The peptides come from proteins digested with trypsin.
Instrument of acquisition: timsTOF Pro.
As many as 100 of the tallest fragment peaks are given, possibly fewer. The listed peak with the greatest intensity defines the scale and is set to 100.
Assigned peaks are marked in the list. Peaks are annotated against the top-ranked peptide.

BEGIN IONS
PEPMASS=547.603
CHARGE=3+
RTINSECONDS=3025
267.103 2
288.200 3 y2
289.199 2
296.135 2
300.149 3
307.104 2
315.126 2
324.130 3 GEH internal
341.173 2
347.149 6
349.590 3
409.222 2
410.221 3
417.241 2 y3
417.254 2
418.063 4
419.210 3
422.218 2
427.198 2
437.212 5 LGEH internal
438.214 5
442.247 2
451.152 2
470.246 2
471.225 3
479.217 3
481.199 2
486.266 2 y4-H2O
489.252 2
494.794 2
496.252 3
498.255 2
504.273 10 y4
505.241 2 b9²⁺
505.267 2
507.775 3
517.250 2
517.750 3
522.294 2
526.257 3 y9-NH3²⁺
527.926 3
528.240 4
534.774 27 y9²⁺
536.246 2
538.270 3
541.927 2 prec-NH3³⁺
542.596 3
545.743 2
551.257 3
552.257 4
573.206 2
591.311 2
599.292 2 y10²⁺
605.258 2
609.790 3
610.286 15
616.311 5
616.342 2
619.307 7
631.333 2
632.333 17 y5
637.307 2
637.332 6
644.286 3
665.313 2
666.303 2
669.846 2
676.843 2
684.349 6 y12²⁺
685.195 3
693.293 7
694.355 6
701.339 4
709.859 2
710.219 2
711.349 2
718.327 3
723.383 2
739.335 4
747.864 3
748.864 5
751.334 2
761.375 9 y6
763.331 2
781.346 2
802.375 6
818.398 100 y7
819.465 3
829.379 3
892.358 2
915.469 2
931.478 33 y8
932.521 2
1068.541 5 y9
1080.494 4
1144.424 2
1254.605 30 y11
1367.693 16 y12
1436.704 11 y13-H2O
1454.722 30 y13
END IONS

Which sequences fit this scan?
1. WSLGEHLGEQSELR (near certain)

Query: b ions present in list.
b9.

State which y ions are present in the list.
y2, y3, y4, y5, y6, y7, y8, y9, y10, y11, y12 and y13.

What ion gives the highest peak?
Peak at m/z 818.398, assigned y7: the last 7 residues (GEQSELR), charge 1+.